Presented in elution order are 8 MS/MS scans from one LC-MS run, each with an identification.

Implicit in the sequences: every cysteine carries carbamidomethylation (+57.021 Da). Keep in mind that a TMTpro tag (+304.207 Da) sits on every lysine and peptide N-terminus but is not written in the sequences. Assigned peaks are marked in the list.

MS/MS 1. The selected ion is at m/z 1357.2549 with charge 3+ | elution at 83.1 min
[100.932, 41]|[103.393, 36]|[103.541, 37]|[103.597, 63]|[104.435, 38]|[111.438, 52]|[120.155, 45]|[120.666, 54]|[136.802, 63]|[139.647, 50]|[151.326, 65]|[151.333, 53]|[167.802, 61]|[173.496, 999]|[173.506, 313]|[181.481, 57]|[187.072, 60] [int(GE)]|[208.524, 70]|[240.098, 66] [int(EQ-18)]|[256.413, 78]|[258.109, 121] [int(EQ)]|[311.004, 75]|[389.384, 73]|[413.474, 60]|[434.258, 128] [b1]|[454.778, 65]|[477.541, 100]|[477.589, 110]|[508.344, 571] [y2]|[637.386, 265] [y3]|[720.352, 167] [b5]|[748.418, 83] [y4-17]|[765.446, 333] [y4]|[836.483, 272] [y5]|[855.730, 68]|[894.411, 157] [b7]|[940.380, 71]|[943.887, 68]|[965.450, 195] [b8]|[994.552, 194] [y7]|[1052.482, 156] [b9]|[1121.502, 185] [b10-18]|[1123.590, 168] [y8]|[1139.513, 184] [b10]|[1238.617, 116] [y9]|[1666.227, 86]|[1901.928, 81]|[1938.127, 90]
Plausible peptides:
1. EGGGDSSASSPTEEEQEQGEMSACSDEGTAQEGK 90%
Theoretical neutral mass: 4068.7417 Da
Share of listed intensity explained: 52%

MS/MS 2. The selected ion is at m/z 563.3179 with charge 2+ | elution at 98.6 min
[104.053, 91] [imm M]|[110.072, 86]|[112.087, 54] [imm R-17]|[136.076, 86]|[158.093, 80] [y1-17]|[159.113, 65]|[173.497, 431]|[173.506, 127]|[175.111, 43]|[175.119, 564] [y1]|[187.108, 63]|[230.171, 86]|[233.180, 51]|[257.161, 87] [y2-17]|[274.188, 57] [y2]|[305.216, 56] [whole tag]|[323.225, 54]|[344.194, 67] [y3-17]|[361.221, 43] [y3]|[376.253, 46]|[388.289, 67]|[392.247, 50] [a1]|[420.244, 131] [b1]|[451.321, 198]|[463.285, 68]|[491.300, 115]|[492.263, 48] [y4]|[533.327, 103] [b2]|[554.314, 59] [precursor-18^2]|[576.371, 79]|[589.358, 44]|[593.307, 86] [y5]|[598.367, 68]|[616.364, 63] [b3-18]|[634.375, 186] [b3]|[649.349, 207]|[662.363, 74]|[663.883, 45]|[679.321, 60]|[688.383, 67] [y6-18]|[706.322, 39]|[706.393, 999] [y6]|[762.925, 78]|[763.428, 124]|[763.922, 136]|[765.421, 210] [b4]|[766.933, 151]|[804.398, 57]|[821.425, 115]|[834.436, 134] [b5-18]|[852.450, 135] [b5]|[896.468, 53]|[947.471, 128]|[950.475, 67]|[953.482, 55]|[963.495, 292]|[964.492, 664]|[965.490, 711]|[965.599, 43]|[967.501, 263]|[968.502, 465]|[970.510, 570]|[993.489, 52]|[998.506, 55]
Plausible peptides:
1. DLTMSVR 99%
Theoretical neutral mass: 1124.6184 Da
Share of listed intensity explained: 35%

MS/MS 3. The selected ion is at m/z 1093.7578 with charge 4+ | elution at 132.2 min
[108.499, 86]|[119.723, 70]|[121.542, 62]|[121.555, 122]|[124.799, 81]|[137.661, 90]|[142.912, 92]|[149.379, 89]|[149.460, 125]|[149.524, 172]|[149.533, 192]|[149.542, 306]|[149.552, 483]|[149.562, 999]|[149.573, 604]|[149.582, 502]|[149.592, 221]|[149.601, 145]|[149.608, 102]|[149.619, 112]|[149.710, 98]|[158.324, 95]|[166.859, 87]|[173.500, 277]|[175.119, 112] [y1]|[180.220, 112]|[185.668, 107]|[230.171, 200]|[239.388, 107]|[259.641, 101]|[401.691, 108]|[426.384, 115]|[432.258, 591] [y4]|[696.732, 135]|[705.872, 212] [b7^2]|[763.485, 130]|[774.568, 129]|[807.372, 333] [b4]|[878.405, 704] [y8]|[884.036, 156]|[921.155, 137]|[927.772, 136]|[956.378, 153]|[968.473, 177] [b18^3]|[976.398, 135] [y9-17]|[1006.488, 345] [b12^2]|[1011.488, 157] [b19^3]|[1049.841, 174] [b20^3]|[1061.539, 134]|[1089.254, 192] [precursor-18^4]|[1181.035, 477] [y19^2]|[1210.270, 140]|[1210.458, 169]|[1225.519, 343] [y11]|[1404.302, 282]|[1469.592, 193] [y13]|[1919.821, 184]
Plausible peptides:
1. EEEDGNKVEEEDGTKGEDEDMTDAMEDASVR 90%
Theoretical neutral mass: 4370.9948 Da
Share of listed intensity explained: 34%

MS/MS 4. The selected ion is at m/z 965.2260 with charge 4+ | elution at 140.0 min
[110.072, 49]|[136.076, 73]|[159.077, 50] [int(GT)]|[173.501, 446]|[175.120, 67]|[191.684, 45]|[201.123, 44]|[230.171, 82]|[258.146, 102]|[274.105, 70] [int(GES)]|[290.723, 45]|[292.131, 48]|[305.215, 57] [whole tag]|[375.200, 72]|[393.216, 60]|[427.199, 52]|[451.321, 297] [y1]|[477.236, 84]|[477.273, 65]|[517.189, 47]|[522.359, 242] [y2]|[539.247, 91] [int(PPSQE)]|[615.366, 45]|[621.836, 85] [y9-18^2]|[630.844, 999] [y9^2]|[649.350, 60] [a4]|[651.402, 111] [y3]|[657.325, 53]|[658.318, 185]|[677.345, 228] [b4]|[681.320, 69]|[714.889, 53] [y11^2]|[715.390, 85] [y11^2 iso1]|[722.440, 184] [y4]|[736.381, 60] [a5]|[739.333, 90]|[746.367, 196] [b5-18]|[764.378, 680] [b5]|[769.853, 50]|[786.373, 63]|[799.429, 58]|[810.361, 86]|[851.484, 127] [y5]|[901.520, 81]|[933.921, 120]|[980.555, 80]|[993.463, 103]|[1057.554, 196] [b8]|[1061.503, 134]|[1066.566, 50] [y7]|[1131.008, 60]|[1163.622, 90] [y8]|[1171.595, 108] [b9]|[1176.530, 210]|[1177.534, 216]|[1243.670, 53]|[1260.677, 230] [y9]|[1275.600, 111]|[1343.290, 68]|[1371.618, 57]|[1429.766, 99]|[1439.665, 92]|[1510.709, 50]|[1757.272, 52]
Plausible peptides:
1. GEGESPPVNGTDEAAGATGDAIEPAPPSQEAEAK 90%
Theoretical neutral mass: 3856.8736 Da
Share of listed intensity explained: 54%

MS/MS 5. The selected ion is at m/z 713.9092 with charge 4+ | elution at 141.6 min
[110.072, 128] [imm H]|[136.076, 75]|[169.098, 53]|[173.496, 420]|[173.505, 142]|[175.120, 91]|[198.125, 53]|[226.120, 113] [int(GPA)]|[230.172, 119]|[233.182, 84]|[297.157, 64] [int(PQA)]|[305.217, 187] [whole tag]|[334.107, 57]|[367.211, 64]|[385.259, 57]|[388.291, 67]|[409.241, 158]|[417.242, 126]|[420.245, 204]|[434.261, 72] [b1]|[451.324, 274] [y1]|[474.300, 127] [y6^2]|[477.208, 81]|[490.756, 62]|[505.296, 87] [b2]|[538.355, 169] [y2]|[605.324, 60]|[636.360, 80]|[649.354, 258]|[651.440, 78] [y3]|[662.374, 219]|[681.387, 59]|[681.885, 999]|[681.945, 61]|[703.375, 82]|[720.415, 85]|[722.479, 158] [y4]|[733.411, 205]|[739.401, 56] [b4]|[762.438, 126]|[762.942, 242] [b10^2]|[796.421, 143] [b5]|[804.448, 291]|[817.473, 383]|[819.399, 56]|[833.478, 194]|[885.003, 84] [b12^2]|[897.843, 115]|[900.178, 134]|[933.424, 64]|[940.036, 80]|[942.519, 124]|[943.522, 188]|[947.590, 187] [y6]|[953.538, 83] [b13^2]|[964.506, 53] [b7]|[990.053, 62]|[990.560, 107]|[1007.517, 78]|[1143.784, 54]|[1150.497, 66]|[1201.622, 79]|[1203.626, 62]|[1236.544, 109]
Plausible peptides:
1. EAFSGPAAGKPFHPQALSK 99%
Theoretical neutral mass: 2851.6166 Da
Share of listed intensity explained: 26%

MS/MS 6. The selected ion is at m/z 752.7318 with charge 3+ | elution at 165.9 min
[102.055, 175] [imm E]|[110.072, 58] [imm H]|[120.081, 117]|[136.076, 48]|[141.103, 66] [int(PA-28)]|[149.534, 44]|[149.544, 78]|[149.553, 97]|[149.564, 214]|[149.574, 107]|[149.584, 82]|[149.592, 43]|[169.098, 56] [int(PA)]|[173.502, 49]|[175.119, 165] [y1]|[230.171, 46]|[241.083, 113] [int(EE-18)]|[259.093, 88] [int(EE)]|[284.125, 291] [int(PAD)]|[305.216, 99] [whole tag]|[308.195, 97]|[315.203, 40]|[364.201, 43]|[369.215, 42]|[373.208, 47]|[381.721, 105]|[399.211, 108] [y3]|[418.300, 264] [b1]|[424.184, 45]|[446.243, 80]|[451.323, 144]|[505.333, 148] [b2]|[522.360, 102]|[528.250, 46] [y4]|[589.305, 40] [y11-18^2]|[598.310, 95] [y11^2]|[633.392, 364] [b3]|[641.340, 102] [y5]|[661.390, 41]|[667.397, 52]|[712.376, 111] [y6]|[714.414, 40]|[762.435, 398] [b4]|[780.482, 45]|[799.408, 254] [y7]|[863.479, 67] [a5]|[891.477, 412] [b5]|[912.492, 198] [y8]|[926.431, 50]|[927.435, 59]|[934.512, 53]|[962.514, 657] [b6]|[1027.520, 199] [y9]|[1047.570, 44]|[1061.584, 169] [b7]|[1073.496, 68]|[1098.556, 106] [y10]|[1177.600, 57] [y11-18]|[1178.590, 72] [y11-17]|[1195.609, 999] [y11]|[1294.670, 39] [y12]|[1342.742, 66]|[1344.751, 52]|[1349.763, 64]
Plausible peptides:
1. LSQEEAVPADLSALESHR 99%
Theoretical neutral mass: 2255.1718 Da
Share of listed intensity explained: 72%

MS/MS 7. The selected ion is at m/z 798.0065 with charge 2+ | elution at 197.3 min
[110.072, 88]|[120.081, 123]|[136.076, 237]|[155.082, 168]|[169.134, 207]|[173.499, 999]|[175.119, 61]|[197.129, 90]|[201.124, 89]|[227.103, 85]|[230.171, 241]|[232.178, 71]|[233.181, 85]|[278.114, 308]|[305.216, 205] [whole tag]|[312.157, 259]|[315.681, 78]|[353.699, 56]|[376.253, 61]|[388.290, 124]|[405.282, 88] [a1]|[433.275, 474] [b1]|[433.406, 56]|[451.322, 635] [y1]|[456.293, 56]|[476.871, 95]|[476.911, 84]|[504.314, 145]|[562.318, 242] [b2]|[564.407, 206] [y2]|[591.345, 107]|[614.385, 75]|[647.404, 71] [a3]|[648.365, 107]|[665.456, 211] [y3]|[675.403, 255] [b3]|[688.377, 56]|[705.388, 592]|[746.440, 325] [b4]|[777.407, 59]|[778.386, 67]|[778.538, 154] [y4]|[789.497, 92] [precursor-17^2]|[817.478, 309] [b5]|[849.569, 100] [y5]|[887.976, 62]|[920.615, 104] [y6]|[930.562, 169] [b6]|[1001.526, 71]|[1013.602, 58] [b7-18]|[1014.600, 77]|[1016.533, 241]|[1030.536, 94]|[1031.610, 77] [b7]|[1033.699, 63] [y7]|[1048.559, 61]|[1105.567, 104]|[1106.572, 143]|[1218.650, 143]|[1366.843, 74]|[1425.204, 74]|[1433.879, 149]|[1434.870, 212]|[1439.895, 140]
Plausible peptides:
1. QELAALTLK 99%
Theoretical neutral mass: 1593.9951 Da
Share of listed intensity explained: 37%

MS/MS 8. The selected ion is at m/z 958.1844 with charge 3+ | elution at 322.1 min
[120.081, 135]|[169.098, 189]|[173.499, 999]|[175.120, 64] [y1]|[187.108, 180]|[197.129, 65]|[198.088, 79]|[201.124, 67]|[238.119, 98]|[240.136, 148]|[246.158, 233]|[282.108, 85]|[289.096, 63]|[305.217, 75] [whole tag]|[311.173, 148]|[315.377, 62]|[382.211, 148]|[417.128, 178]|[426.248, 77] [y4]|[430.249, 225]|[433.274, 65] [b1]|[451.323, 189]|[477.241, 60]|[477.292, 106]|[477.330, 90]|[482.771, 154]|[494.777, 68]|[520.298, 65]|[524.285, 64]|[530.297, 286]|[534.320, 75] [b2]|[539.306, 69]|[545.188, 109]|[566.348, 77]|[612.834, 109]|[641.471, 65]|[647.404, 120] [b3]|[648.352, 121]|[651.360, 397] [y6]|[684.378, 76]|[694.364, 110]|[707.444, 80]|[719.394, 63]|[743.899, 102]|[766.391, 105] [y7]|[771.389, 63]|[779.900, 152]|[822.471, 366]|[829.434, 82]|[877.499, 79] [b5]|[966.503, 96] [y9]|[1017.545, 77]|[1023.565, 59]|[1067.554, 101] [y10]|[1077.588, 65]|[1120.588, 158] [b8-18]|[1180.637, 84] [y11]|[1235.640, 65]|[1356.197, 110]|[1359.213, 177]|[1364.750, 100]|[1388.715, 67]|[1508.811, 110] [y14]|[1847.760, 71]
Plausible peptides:
1. QTITESSSLLLSQLTSLDPQGPPR 90%
Theoretical neutral mass: 2871.5514 Da
Share of listed intensity explained: 20%

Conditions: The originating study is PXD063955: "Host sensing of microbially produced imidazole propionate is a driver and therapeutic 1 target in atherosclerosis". Species sampled: Mus musculus. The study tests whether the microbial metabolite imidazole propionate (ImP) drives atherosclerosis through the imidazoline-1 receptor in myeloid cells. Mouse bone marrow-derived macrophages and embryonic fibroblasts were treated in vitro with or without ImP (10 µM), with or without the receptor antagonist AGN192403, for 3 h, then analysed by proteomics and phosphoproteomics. Protein digestion was performed with trypsin. Spectra were recorded on Orbitrap Fusion using HCD fragmentation.